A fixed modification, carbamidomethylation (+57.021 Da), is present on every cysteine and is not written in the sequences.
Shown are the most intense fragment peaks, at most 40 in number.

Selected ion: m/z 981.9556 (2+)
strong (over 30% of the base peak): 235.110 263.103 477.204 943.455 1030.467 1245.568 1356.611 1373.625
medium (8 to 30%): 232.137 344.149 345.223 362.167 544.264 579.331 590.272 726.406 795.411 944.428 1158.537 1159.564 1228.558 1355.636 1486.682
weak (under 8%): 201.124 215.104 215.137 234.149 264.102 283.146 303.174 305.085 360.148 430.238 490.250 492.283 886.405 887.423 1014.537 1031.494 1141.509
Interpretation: DFVDIQSQSGCFSFIGR
ID confidence: secure
Not ruled out: none
Formula: C86H127N23O28S
Error: +1.3 ppm
Peak labels: 215.104 -> internal-VD, 232.137 -> y2, 235.110 -> a2, 263.103 -> b2, 345.223 -> y3, 360.148 -> internal-SQSG, 362.167 -> b3, 477.204 -> b4, 579.331 -> y5, 590.272 -> b5, 726.406 -> y6, 943.455 -> y8, 1030.467 -> y9, 1141.509 -> y10-NH3, 1158.537 -> y10, 1228.558 -> y11-NH3, 1245.568 -> y11, 1355.636 -> y12-H2O, 1356.611 -> y12-NH3, 1373.625 -> y12, 1486.682 -> y13

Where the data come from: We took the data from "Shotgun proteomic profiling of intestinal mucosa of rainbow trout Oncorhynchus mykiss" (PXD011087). The biological material was derived from Oncorhynchus mykiss. The sample: material: posterior intestinal mucosa; treatment: Yersinia ruckeri biotype 1 (CSF007-82) bath exposure; time: 3 days post exposure; extract: FASP tryptic digest. Digestion of the proteins employed trypsin. Instrument: TripleTOF 5600.